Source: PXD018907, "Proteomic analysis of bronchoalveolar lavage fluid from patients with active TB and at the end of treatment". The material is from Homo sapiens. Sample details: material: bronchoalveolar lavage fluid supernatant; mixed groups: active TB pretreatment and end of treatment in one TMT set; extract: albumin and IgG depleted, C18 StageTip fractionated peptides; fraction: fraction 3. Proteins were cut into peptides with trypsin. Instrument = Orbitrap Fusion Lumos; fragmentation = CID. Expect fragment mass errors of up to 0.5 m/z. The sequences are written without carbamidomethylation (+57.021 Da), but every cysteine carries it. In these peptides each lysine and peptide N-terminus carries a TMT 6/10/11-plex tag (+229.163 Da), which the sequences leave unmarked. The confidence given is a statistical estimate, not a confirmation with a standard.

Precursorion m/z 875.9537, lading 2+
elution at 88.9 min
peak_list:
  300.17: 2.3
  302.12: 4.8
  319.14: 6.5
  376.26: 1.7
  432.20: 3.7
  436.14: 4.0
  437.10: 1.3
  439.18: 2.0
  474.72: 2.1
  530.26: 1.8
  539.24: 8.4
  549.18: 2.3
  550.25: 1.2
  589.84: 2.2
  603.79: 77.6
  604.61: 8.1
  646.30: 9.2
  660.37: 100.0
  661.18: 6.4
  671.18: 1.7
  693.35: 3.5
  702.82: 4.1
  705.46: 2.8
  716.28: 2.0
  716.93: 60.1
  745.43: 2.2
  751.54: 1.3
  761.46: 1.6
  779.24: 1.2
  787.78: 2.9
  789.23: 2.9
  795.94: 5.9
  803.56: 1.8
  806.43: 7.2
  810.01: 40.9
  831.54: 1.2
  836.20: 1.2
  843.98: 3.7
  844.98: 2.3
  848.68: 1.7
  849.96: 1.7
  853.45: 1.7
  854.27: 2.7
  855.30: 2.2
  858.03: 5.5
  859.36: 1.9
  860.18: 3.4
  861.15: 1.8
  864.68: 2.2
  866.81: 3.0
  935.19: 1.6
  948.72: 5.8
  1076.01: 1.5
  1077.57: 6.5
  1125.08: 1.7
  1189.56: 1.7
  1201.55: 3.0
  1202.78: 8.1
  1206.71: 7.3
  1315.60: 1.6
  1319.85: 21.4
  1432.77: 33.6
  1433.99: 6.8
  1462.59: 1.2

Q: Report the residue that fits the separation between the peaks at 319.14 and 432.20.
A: The step is 113.06; leucine or isoleucine (L/I) has residue mass 113.08 and matches it.

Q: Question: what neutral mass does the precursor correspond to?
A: In daltons, 1749.893, from (m/z − 1.00728) × 2.

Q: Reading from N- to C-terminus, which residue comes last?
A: Asparagine, symbol N.

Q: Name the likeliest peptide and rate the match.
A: HYYIAAEEIIWN - high

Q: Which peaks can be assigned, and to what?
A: 302.12 y(2)-NH3; 319.14 y(2); 432.20 y(3); 474.72 b(6)++; 530.26 b(2); 539.24 b(7)++; 603.79 b(8)++; 660.37 b(9)++; 693.35 b(3); 716.93 b(10)++; 806.43 b(4); 810.01 b(11)++; 1077.57 b(7); 1206.71 b(8); 1319.85 b(9); 1432.77 b(10)

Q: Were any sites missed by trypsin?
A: It has none.

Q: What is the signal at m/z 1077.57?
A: The peak at m/z 1077.57 is the ion b(7), which here means the first 7 residues (HYYIAAE), charge 1+.

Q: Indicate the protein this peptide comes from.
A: Ceruloplasmin (CP, P00450), residues 373 to 384.